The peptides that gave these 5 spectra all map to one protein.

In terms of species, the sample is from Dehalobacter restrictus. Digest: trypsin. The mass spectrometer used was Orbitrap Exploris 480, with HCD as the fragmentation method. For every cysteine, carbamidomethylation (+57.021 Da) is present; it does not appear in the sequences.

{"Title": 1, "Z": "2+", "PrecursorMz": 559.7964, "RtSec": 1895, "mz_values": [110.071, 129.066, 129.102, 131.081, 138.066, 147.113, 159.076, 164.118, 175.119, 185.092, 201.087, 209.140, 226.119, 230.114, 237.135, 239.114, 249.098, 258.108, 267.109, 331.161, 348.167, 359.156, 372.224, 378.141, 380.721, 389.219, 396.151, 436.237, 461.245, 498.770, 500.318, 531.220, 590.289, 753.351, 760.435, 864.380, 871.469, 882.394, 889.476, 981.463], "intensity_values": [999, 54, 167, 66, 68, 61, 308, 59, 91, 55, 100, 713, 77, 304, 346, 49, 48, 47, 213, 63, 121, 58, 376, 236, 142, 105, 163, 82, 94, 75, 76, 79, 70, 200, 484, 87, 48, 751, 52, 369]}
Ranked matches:
- TGAEPYKPQK: 99%
Peaks accounted for:
y1-H2O: 129.102
a2: 131.081
y1: 147.113
b2: 159.076
b3: 230.114
internal-GAE: 258.108
a4: 331.161
b4: 359.156
y3: 372.224
y6++: 380.721
internal-PYK: 389.219
y7-H2O++: 436.237
y4: 500.318
y6: 760.435
y7-H2O: 871.469
y7: 889.476

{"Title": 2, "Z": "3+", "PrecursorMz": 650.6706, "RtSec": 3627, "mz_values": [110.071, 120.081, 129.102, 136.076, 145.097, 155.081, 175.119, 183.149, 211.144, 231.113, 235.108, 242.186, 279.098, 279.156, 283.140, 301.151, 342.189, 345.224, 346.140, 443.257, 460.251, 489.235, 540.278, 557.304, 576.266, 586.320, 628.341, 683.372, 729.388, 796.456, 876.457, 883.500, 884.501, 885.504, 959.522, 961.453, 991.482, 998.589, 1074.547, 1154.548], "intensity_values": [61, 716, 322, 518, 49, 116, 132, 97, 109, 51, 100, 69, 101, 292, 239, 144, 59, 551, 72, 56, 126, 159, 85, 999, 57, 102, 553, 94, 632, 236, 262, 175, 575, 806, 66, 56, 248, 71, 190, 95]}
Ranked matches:
- IKQESPLYDFTAPDGIR: 99%
Peaks accounted for:
F immonium: 120.081
Y immonium: 136.076
y1: 175.119
internal-PL-CO: 183.149
internal-PL: 211.144
b2: 242.186
internal-YD: 279.098
y5++: 279.156
b6++: 342.189
y3: 345.224
y4: 460.251
internal-PLYD: 489.235
y5-NH3: 540.278
y5: 557.304
b5: 586.320
y6: 628.341
b6: 683.372
y7: 729.388
b7: 796.456
y8: 876.457
b8: 959.522
y9: 991.482
b9: 1074.547
y10: 1154.548

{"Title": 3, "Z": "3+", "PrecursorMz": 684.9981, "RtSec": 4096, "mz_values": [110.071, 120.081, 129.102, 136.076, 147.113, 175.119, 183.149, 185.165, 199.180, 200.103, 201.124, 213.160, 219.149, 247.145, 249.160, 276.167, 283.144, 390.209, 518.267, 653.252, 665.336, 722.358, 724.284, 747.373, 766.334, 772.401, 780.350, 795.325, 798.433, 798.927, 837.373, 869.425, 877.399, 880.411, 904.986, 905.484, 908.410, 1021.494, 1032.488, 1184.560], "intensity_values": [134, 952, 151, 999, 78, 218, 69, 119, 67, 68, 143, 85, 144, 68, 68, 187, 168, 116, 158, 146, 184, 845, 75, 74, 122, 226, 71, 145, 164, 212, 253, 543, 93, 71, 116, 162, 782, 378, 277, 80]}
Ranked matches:
- IDGDHDLAAIYFGFQNTR: 99%
Peaks accounted for:
H immonium: 110.071
F immonium: 120.081
Y immonium: 136.076
y1: 175.119
a2: 201.124
y2: 276.167
y3: 390.209
y4: 518.267
b6: 653.252
y5: 665.336
y6: 722.358
b7: 766.334
b8: 837.373
y7: 869.425
b16-H2O++: 880.411
b9: 908.410
b10: 1021.494
y8: 1032.488
b11: 1184.560

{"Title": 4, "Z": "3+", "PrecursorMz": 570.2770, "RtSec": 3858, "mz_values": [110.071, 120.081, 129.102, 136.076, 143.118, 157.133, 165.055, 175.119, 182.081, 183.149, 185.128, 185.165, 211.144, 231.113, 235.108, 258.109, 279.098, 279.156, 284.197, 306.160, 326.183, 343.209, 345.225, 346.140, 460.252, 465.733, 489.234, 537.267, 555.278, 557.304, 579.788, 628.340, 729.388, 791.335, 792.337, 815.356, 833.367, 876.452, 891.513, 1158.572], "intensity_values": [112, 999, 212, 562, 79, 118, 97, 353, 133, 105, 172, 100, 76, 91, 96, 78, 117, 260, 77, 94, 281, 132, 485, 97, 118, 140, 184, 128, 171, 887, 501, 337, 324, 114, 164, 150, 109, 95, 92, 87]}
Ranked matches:
- QESPLYDFTAPDGIR: 99%
Peaks accounted for:
F immonium: 120.081
Y immonium: 136.076
y1: 175.119
internal-PL-CO: 183.149
internal-PL: 211.144
b2: 258.109
internal-YD: 279.098
y5++: 279.156
y6-NH3++: 306.160
y3: 345.225
y4: 460.252
internal-PLYD: 489.234
b5-H2O: 537.267
b5: 555.278
y5: 557.304
y6: 628.340
y7: 729.388
b7-H2O: 815.356
b7: 833.367
y8: 876.452

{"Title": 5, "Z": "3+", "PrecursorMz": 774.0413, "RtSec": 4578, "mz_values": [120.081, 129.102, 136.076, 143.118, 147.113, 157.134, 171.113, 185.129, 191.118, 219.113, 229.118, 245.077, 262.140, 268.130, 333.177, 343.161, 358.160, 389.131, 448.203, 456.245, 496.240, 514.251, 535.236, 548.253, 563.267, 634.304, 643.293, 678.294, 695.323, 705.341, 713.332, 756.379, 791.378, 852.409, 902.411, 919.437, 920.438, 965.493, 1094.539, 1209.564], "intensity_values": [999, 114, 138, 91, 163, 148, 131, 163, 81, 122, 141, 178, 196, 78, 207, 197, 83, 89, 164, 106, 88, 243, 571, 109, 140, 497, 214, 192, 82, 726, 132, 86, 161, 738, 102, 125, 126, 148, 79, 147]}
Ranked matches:
- LAFSMYPTSIDELFAVSDADK: 99%
Peaks accounted for:
F immonium: 120.081
y1-H2O: 129.102
Y immonium: 136.076
internal-AV-CO: 143.118
y1: 147.113
a2: 157.134
internal-AV: 171.113
b2: 185.129
internal-AF-CO: 191.118
internal-AF: 219.113
internal-DE: 245.077
y2: 262.140
y3: 333.177
internal-IDE: 358.160
internal-SDAD: 389.131
y4: 448.203
internal-PTSID: 514.251
y5: 535.236
y6: 634.304
internal-PTSIDE: 643.293
b6-H2O: 695.323
y7: 705.341
b6: 713.332
y8: 852.409
y9: 965.493
y10: 1094.539
y11: 1209.564
Further peaks fit a co-eluting peptide: LDNLIGILDFNGLQIDGETEK/3 at m/z 773.07, with b2 229.118, b3 343.161, b4 456.245, y5 563.267, y6 678.294, y7 791.378, y8 919.437

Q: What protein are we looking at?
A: DUF1015 family protein (GQ588_01345, A0A857DFU2).

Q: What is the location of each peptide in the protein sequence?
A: IKQESPLYDFTAPDGIR (164-180), QESPLYDFTAPDGIR (166-180), IDGDHDLAAIYFGFQNTR (186-203), TGAEPYKPQK (283-292), LAFSMYPTSIDELFAVSDADK (369-389).

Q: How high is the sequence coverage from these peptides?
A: They cover 66 of 412 residues (16%).